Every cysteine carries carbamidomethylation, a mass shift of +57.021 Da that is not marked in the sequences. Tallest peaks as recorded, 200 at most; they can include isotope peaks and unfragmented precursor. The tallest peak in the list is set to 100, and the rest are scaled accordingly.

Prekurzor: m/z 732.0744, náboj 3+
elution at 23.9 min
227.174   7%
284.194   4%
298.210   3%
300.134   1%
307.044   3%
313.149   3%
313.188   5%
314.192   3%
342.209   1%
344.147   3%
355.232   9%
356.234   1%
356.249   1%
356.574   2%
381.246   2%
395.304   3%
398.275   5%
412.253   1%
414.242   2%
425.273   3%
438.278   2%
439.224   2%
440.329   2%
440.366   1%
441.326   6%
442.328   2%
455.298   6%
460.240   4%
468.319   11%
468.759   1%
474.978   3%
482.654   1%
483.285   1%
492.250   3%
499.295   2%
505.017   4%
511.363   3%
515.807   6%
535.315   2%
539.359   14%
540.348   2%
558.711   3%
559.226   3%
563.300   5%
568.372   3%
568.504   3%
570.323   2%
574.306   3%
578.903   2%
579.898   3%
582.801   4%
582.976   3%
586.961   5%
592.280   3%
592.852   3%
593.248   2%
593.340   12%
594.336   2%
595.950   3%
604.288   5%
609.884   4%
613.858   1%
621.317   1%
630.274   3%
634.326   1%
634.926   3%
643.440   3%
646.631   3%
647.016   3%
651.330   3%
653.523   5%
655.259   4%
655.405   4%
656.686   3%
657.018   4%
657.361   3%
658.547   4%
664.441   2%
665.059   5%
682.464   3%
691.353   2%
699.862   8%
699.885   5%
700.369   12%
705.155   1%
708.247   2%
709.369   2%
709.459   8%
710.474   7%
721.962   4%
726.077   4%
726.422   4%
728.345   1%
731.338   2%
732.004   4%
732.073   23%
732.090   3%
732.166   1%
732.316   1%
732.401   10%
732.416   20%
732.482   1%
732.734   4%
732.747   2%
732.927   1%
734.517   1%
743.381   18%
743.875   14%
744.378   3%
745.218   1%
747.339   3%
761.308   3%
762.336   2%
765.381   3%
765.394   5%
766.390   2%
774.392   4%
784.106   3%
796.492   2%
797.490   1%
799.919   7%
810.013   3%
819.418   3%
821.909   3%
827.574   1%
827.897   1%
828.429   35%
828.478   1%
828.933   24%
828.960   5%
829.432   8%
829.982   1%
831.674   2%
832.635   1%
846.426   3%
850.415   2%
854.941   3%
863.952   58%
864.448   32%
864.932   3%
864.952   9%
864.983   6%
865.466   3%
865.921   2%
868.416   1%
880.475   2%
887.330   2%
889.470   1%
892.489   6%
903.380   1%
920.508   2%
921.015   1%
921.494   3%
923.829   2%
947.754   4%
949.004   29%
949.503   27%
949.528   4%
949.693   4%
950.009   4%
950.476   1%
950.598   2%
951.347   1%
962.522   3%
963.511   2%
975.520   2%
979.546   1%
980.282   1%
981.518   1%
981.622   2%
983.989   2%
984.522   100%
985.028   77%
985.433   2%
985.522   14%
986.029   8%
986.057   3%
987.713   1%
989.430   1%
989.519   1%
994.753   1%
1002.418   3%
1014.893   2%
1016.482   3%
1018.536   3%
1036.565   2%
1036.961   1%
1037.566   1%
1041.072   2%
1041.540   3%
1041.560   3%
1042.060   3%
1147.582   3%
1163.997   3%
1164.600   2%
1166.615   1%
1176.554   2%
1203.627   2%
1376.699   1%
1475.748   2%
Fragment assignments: 593.34 is y5, 765.39 is y7, 1164.60 is y11, 582.80 is y11++, 651.33 is y12++, 699.86 is y13++, 743.38 is y14++, 799.92 is y15++, 828.43 is y16++, 863.95 is y17++, 920.51 is y18++, 949.00 is y19++, 984.52 is y20++, 656.69 is y20+++, 1041.07 is y21++, 227.17 is b2, 298.21 is b3, 355.23 is b4, 468.32 is b5, 539.36 is b6, 709.46 is b8, 796.49 is b9, 515.81 is b11++, 691.35 is y6-NH3, 1018.54 is y10-H2O, 1147.58 is y11-NH3, 819.42 is y16-H2O++, 854.94 is y17-H2O++, 975.52 is y20-H2O++, 892.49 is b19-H2O++, 511.36 is a6, 726.08 is prec-H2O+++, 732.07 is prec+++, 313.19 is AGIA internal, 356.23 is b4 13C, 657.02 is y20+++ 13C, 700.37 is y13++ 13C, 743.88 is y14++ 13C, 744.38 is y14++ 13C2, 797.49 is b9 13C, 828.93 is y16++ 13C, 829.43 is y16++ 13C2, 864.45 is y17++ 13C, 864.95 is y17++ 13C2, 921.02 is y18++ 13C, 949.50 is y19++ 13C, 950.01 is y19++ 13C2, 985.03 is y20++ 13C, 985.52 is y20++ 13C2, 986.03 is y20++ 13C3
Candidates, best first:
1. LIAGIAGISPHQGTIGDVTFAR | confident, 99%
Modified residues: none | Elemental formula: C98H160N28O29 | Backbone bonds with an ion: 13 of 21 | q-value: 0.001 | From protein: Purine nucleoside permease (BOH78_0094, A0A099P6B4) | Protein positions: 147-168 | Taxon: Pichia kudriavzevii | Observed mass: 2193.201 Da | Order taken from the database: Q12-I15, G16-D17, V18-R22

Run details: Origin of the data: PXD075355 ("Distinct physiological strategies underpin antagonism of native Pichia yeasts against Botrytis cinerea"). The study covers Pichia kudriavzevii and Pichia kluyveri. The sample: material: cells from culture; treatment: mono-culture. Protease: trypsin. MS instrument: timsTOF Pro.